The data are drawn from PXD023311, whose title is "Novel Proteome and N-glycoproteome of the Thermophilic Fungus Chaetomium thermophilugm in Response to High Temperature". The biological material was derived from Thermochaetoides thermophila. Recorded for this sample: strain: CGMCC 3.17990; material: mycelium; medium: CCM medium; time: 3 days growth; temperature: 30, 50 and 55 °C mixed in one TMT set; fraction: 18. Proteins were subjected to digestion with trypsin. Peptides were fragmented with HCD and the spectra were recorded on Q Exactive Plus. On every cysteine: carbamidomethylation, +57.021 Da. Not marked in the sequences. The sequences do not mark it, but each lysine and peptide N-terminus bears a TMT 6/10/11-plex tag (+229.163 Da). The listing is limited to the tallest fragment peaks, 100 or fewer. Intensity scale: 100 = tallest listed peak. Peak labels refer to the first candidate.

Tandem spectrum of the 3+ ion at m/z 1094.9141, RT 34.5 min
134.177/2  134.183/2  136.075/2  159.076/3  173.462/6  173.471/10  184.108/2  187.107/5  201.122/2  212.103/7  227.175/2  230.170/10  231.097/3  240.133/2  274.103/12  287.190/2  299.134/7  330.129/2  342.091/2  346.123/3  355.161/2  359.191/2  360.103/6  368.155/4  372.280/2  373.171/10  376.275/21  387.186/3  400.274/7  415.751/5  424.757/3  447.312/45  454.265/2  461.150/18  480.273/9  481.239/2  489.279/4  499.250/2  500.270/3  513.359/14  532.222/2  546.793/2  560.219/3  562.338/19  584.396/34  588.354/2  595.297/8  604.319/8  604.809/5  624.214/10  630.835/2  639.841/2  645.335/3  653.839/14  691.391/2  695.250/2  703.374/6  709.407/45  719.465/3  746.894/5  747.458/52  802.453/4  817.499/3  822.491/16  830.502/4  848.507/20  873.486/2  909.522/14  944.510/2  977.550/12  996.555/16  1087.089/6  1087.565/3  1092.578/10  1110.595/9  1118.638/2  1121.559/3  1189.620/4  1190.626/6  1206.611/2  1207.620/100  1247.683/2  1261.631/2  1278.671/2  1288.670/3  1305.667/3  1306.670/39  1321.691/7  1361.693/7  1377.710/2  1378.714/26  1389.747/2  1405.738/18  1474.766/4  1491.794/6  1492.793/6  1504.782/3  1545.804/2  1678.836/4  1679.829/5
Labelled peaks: 747.458 [b5]; 709.407 [y4]; 447.312 [y2]; 1306.670 [b10]; 584.396 [b4]; 1378.714 [y11]; 376.275 [y1]; 848.507 [b6]; 562.338 [y3]; 461.150 [int TEDD]; 1405.738 [b11]; 822.491 [y5]; 996.555 [y7]; 909.522 [y6]; 513.359 [b3]; 977.550 [b7]; 274.103 [int SAD]; 1092.578 [b8]; 230.170 [tag ion]; 373.171 [int VSAD]; 1110.595 [y8]; 1321.691 [y10]; 212.103 [int NP]; 400.274 [b2]; 299.134 [int PNS]; 1361.693 [y11-NH3]; 360.103 [int EDD]; 1492.793 [y12 iso1]; 1491.794 [y12]; 1190.626 [y9-NH3]; 187.107 [int VS]; 1679.829 [b14 iso1]; 1678.836 [b14]; 1474.766 [b12-H2O]; 830.502 [b6-H2O]; 231.097 [int TE]; 346.123 [int TED]; 1087.565 [y19-NH3^2]; 387.186 [int SADL]; 719.465 [a5]; 1288.670 [b10-H2O]; 159.076 [int SA]; 1545.804 [b13-H2O]; 136.075 [Y immonium]; 330.129 [int DDV]; 1278.671 [a10]; 499.250 [int PNSSI]; 342.091 [int EDD-H2O]; 287.190 [b1]; 546.793 [y8-H2O^2]; 372.280 [a2]; 184.108 [int NP-CO]; 227.175 [int IL]; 691.391 [y4-H2O]; 201.122 [int SI]
Hits:
1) GILAYTEDDVVSADLLGNPNSSIFDAK, 90%
Bond coverage: 22 of 26
Species: Chaetomium thermophilum
Measured neutral mass: 3281.720 Da
Order taken from the database: D9-V10, S12-D14, N18-P19